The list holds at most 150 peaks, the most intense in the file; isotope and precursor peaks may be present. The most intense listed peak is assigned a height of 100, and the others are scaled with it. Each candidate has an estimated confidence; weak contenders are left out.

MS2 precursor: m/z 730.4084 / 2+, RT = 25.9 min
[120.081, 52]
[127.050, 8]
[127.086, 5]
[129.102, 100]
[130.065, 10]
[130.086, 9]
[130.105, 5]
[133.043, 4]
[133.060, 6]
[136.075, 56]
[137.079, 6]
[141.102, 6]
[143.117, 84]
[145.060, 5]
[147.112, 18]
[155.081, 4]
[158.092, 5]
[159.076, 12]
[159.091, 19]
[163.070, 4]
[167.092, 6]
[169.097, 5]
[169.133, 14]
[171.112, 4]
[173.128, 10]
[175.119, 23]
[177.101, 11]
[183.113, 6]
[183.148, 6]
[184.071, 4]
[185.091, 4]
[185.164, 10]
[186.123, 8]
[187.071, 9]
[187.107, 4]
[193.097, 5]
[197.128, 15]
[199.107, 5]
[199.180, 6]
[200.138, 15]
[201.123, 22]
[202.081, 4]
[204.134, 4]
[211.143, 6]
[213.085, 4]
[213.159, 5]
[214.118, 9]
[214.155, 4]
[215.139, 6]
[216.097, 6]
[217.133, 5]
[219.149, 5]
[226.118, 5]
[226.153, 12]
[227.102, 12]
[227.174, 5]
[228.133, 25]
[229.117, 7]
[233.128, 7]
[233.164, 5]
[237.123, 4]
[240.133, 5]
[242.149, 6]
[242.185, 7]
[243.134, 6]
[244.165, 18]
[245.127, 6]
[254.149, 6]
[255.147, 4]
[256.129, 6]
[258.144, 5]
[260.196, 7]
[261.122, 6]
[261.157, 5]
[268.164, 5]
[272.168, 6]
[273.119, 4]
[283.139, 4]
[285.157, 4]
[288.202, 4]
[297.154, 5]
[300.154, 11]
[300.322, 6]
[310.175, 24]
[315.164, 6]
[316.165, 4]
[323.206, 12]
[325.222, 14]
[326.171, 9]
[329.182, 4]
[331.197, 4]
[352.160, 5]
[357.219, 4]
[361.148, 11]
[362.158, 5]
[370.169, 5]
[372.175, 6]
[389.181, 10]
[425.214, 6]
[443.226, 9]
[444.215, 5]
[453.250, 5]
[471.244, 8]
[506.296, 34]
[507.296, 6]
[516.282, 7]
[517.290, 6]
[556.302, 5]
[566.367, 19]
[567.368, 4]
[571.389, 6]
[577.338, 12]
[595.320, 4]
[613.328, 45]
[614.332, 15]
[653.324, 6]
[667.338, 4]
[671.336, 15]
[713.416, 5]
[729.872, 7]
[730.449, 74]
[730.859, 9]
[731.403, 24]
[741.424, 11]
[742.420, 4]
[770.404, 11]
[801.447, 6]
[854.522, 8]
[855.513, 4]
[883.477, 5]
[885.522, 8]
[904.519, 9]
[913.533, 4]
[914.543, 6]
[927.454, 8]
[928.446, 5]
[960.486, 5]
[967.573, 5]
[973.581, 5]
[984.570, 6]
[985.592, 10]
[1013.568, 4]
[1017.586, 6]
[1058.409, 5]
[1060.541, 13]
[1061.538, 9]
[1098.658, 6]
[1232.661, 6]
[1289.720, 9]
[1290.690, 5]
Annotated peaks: a1 (143.117) | Y immonium (136.075) | y4 (506.296) | b2 (228.133) | y2 (310.175) | b6 (671.336) | a2 (200.138) | int(PVK) (325.222) | y5 (577.338) | b7 (770.404) | y12 (1289.720) | b4 (443.226) | y8 (904.519) | y4 13C (507.296) | Y immonium 13C (137.079) | y9 (1017.586) | b3 (315.164) | b6-18 (653.324) | b4-18 (425.214) | y11 (1232.661) | b5 (556.302) | b8 (883.477) | b3-18 (297.154) | int(APV) (268.164) | int(SQL) (329.182) | b1 (171.112) | int(GSQ) (273.119)
Best match: [Carbamidomethyl]-LGSQLDVLAPVKY (moderate, 80%)
Measured neutral mass: 1458.802 Da

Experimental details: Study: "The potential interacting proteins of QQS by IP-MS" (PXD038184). Species of origin: Arabidopsis thaliana. Experimental condition: material: anthers; time: flower stage 12-15; extract: immunoprecipitate. Enzyme used for proteolysis: trypsin. Precursors were fragmented using HCD; instrument: LTQ.